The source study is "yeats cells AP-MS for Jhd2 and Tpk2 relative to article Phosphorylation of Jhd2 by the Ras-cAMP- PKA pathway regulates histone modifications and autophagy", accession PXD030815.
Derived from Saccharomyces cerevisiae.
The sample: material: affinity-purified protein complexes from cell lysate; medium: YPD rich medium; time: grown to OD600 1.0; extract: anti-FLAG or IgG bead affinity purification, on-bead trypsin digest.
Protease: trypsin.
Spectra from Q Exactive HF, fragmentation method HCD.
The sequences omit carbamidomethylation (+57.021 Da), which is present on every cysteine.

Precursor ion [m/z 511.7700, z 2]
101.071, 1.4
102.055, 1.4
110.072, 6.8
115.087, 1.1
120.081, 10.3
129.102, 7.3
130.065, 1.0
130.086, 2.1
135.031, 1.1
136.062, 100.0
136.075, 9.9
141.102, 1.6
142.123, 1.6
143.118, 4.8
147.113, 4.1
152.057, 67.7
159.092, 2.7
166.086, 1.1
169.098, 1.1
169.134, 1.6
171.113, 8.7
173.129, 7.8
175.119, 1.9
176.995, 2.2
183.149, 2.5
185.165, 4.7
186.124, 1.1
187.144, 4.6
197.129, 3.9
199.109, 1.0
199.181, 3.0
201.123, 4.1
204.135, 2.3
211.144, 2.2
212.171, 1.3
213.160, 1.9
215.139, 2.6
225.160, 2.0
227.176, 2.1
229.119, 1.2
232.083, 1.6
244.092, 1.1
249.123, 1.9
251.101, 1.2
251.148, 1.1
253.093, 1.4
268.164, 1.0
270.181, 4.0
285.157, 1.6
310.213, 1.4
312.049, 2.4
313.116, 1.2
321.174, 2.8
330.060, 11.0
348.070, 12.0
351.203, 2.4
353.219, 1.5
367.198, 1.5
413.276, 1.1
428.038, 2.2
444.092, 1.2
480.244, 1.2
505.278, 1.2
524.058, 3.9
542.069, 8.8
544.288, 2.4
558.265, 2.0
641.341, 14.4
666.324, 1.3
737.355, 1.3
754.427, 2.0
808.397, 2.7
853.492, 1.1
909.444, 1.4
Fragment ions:
120.081	immonium F
129.102	y1-H2O
187.144	a2
147.113	y1
197.129	b2-H2O
808.397	y7
159.092	immonium W
215.139	b2
351.203	y3
130.086	y1-NH3
102.055	immonium E
909.444	y8
666.324	y5
737.355	y6
480.244	y4
268.164	b3-H2O
Top hit: LTAAWEGFK
Reliability: probable
Molecular formula: C49H71N11O13 | From protein: 2-oxoglutarate dehydrogenase, mitochondrial (KGD1, P20967) | Position in protein: 579-587 | Neutral mass: 1021.525 Da | Order not shown by the fragments: G7-F8